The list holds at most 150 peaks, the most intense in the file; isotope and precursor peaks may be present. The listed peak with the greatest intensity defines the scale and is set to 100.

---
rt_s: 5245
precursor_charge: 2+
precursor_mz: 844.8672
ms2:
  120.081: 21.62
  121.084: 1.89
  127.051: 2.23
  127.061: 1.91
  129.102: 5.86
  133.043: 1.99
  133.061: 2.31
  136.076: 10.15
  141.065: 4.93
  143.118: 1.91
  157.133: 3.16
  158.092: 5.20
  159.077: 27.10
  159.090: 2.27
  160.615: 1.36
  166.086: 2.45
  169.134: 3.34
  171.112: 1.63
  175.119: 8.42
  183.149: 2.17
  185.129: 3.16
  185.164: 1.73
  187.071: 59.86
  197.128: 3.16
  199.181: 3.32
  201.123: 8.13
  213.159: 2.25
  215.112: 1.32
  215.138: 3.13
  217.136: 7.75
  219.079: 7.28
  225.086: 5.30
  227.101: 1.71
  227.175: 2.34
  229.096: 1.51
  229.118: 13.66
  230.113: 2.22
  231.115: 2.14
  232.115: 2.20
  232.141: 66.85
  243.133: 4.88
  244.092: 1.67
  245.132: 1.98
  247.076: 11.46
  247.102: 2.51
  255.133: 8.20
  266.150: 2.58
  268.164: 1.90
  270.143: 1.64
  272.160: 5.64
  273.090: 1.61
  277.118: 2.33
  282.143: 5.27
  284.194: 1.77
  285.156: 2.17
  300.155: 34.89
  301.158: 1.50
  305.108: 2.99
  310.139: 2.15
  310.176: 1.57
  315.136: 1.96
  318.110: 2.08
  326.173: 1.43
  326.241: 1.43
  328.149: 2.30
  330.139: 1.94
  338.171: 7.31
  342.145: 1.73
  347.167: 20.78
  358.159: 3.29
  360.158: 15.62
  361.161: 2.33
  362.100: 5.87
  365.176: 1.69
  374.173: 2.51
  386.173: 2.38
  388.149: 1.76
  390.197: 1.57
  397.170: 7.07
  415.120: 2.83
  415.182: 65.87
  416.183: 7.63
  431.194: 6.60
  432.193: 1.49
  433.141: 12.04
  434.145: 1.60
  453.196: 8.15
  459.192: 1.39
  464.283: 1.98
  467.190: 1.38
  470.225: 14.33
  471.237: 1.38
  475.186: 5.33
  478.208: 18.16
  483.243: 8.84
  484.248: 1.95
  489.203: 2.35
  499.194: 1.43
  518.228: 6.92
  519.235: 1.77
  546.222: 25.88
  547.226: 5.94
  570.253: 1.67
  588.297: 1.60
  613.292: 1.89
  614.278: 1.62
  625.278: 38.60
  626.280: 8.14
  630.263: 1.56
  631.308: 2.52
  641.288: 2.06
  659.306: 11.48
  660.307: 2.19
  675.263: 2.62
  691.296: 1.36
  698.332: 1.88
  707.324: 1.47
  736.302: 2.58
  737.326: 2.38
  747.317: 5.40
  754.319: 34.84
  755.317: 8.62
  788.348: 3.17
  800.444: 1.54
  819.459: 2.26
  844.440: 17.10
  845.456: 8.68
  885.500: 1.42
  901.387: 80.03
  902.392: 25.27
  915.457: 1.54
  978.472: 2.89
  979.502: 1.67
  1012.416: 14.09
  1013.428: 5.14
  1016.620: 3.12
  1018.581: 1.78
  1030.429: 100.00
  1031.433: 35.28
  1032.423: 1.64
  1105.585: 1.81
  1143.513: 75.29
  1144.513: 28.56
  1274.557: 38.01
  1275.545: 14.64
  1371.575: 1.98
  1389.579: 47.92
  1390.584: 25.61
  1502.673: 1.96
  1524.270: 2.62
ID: DALDMLEFEFMDGR
Chance of being right: 0.99
Formula: C73H109N17O25S2; Error: -1.4 ppm; Cleavages seen: 12 of 13; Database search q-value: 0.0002; Protein match: Pesticidal crystal protein domain-containing protein (PSYICH_LOCUS13153, A0A9P0D2R2); Residues whose order the peaks leave open: D1-A2
Peak assignments: 1030.429 -> y8; 901.387 -> y7; 1143.513 -> y9; 232.141 -> y2; 415.182 -> b4; 187.071 -> b2; 1389.579 -> y11; 625.278 -> y5; 1274.557 -> y10; 1031.433 -> y8 13C; 300.155 -> b3; 754.319 -> y6; 1144.513 -> y9 13C; 159.077 -> a2; 546.222 -> b5; 1390.584 -> y11 13C; 902.392 -> y7 13C; 120.081 -> imm. F; 347.167 -> y3; 478.208 -> y4; 360.158 -> LDM internal; 1012.416 -> y8-18; 229.118 -> LD internal; 659.306 -> b6; 247.076 -> DM internal; 755.317 -> y6 13C; 175.119 -> y1; 626.280 -> y5 13C; 201.123 -> LD-28 internal; 217.136 -> ML-28 internal; 416.183 -> b4 13C; 219.079 -> DM-28 internal; 397.170 -> b4-18; 518.228 -> a5; 431.194 -> ALDM internal; 547.226 -> b5 13C; 272.160 -> a3; 282.143 -> b3-18; 158.092 -> y1-17; 1013.428 -> y8-18 13C; 243.133 -> LE internal; 788.348 -> b7; 157.133 -> AL-28 internal; 185.129 -> AL internal; 215.138 -> LE-28 internal; 736.302 -> y6-18; 631.308 -> a6; 374.173 -> MLE internal; 489.203 -> DMLE internal; 277.118 -> EF internal; 361.161 -> LDM internal 13C; 660.307 -> b6 13C; 245.132 -> ML internal; 1371.575 -> y11-18; 1502.673 -> y12; 330.139 -> y3-17; 121.084 -> imm. F 13C; 519.235 -> a5 13C; 301.158 -> b3 13C; 432.193 -> ALDM internal 13C; 215.112 -> y2-17

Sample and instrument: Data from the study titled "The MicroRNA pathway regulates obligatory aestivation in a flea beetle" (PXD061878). The sample derives from Psylliodes chrysocephalus. Experimental condition: material: whole body, adult females (pool of 4). Cleaved with trypsin. Mass spectrometer: Q Exactive. Fragmentation method: HCD.